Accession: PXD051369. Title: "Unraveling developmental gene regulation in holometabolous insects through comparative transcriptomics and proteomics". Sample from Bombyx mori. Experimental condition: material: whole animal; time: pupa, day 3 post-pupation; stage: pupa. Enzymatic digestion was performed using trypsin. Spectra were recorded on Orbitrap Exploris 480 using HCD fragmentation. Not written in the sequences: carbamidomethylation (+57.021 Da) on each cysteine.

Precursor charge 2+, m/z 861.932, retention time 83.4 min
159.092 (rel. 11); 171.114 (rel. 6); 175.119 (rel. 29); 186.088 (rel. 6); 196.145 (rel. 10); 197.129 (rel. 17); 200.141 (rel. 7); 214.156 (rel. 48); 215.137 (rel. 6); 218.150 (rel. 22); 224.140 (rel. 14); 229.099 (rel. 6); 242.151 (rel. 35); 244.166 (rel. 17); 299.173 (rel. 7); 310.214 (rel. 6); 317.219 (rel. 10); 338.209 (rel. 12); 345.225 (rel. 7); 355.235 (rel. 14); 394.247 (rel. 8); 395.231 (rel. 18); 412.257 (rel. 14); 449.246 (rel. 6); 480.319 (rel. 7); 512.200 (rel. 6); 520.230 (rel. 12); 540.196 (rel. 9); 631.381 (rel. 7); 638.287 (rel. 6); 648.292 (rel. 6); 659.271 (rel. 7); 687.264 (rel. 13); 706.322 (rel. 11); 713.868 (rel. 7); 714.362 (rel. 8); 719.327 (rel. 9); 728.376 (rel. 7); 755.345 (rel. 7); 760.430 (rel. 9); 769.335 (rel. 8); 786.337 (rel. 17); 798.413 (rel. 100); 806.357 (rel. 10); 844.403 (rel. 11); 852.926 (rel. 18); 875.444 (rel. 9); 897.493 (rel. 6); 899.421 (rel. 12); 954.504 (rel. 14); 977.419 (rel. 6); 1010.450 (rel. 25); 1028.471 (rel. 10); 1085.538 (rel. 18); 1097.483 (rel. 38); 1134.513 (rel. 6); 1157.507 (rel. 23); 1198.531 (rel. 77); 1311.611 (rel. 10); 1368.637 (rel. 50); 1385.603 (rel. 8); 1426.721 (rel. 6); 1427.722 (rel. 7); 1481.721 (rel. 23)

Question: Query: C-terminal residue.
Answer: Arginine, R.

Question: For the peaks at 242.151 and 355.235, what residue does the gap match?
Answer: It works out to 113.084, which fits leucine or isoleucine (L/I) (residue mass 113.084).

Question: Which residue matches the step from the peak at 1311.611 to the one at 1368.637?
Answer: They sit 57.026 apart, and that matches glycine (G) (residue mass 57.021).

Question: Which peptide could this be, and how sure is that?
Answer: QLIGITSFGSAQGCQR
Posterior probability: 99%

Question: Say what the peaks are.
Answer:
internal IG 171.114
y1 175.119
internal QG 186.088
a2 214.156
b2-H2O 224.140
b2 242.151
b3-NH3 338.209
b3 355.235
b4-H2O 394.247
b4-NH3 395.231
b4 412.257
y4 520.230
y5 648.292
y6 719.327
y7 806.357
prec-H2O^2+ 852.926
y9 1010.450
y10 1097.483
y11 1198.531
y12 1311.611
y13 1368.637
y14 1481.721

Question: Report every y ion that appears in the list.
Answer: y1, y4, y5, y6, y7, y9, y10, y11, y12, y13 and y14.

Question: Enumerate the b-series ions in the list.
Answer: b2, b3 and b4.

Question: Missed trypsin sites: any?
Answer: It has none.